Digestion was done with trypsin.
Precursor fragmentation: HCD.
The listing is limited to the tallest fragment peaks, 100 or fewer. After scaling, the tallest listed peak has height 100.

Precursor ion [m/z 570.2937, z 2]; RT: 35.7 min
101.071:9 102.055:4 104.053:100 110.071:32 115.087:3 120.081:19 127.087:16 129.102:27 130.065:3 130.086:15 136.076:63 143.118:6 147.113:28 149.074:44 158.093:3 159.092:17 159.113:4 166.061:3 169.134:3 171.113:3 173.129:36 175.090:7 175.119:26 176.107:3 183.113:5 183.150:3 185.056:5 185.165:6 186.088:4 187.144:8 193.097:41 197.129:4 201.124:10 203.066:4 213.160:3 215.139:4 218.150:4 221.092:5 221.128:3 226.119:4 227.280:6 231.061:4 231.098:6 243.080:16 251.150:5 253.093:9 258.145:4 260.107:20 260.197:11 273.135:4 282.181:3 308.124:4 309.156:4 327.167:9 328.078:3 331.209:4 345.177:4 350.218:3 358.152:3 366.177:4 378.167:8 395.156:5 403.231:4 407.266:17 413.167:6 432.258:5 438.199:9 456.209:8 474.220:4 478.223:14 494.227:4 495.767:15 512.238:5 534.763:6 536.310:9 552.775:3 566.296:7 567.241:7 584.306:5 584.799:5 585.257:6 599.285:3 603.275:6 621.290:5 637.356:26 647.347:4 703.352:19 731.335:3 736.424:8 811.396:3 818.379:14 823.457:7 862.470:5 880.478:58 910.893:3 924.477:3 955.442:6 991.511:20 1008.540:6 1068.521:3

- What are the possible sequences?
    MQGSVTEFLK 0.99

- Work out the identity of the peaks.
  immonium Q = 101.07, immonium E = 102.06, immonium M = 104.05, immonium F = 120.08, y_1-18 = 129.10, y_1-17 = 130.09, y_1 = 147.11, b_2-17 = 243.08, b_2 = 260.11, y_2 = 260.20, int. GSVT = 345.18, int. TEF = 378.17, y_7-18^2+ = 403.23, y_3 = 407.27, y_9-18^2+ = 495.77, y_4 = 536.31, y_5 = 637.36, y_6 = 736.42, y_7 = 823.46, y_8-18 = 862.47, y_8 = 880.48, y_9-17 = 991.51, y_9 = 1008.54

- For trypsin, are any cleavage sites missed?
  No missed sites.